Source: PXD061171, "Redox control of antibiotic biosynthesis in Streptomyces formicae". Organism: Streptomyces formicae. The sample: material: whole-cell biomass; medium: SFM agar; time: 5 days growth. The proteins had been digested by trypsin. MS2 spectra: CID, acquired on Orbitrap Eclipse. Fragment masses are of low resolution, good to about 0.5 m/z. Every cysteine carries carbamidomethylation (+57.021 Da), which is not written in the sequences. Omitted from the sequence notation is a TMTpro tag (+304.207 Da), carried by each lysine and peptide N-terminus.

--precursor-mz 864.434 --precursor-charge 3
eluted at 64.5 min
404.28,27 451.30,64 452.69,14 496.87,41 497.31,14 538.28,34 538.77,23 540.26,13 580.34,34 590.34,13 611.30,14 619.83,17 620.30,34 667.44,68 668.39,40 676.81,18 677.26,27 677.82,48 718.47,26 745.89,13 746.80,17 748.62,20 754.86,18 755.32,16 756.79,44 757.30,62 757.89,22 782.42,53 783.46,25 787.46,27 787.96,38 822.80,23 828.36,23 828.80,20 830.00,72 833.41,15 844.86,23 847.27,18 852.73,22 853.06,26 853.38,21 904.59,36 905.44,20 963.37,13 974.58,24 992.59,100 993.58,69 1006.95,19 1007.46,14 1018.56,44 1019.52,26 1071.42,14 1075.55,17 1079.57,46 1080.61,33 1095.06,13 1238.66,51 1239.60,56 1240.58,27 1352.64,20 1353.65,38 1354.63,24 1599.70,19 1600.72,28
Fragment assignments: y1+ +K 451.30; y2+ +E 580.34; y3+ +S 667.44; y4+ +D 782.42; y6+ +PL 992.59; y6++ 496.87; y7+ +S 1079.57; y7++ 540.26; y8+ +C 1239.60; y9+ +N 1353.65; y9++ 677.82; y11++ +GY 787.46; y12++ +N 844.86; b1+ +V 404.28; b3+ +SV 590.34; b4+ +Q 718.47; b5+ +D 833.41; b6+ +A 904.59; b7+ +N 1018.56; b8+ +G 1075.55; b9+ +Y 1238.66; b9++ 619.83; b10+ +N 1352.64; b10++ 676.81; b11++ +C 757.30; b12+ +S 1599.70; b15++ +PLD 963.37; b16++ +S 1006.95; b17++ +E 1071.42; y6-H2O+ 974.58; y4+ M+1 783.46; y6+ M+1 993.58; b7+ M+1 1019.52; y7+ M+1 1080.61; y8+ M+1 1240.58; y9+ M+1 1354.63
Possible sequences:
1) VSVQDANGYNCSPLDSEK (prob. 99%)
Elemental formula: C97[13C]14H177N25[15N]4O39S; Monoisotopic mass: 2590.2830 Da; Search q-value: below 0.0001; Species: Streptomyces formicae; Precursor neutral mass: 2590.280 Da; Order not fixed by the main ion series: S2-V3, P13-L14